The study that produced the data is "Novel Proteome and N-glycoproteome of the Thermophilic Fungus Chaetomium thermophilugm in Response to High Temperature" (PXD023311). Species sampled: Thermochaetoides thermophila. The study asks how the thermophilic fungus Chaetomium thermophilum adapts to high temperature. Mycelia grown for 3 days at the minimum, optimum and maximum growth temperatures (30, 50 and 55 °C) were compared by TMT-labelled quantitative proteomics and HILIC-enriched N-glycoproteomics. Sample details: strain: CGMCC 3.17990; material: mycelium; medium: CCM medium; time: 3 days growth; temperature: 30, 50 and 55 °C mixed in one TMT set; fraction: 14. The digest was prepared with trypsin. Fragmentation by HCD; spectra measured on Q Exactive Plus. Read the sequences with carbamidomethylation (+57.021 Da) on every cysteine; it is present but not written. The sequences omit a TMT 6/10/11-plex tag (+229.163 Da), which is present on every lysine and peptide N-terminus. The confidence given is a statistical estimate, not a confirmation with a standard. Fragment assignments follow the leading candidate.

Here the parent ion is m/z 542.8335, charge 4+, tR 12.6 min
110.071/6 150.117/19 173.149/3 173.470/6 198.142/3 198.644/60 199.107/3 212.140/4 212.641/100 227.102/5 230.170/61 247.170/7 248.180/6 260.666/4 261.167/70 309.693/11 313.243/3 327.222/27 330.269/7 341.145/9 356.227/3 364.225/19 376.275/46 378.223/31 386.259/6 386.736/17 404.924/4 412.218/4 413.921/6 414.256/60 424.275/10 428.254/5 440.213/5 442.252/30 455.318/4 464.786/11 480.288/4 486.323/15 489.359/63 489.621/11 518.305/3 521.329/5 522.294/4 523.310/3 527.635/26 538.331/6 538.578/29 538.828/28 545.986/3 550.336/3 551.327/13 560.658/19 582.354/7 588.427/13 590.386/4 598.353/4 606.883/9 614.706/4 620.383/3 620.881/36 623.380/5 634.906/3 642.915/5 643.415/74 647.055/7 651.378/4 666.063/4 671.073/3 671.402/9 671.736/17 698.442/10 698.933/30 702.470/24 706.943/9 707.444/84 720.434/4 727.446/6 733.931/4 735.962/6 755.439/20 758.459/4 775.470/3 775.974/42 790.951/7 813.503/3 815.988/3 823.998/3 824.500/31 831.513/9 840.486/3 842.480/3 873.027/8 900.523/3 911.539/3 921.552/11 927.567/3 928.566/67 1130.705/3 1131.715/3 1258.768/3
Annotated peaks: 376.275 y1, 489.359 y2, 588.427 y3, 702.470 y4, 831.513 y5, 928.566 y6, 464.786 y6++, 643.415 y7++, 707.444 y8++, 775.974 y9++, 824.500 y10++, 873.027 y11++, 582.354 y11+++, 921.552 y12++, 614.706 y12+++, 327.222 b1, 424.275 b2, 521.329 b3, 755.439 b5, 378.223 b5++, 442.252 b6++, 620.881 b7++, 414.256 b7+++, 733.931 b9++, 489.621 b9+++, 790.951 b10++, 527.635 b10+++, 840.486 b11++, 560.658 b11+++, 598.353 b12+++, 813.503 y5-H2O, 911.539 y6-NH3, 634.906 y7-NH3++, 698.442 y8-H2O++, 698.933 y8-NH3++, 815.988 y10-NH3++, 727.446 a5, 538.331 p-H2O++++, 538.578 p-NH3++++, 199.107 internal PE-CO, 227.102 internal PE, 341.145 internal PEN, 440.213 internal PENV, 455.318 internal KP, 486.323 internal QK, 623.380 internal HQK, 720.434 internal PHQK, 110.071 imm H, 230.170 intact tag, 538.828 p-NH3++++ isotope
Top candidate: PPPPHQKPENVLK
Certainty: 0.99
PTMs: only the fixed ones
Chemical formula: C92[13C]12H169N22[15N]3O24
Monoisotopic mass: 2167.3086 Da
Error: -1.7 ppm
Intensity explained: 67%
Bond coverage: 12 of 12
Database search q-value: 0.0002
Protein match: Eukaryotic translation initiation factor 3 subunit A (TIF32, G0SHB1)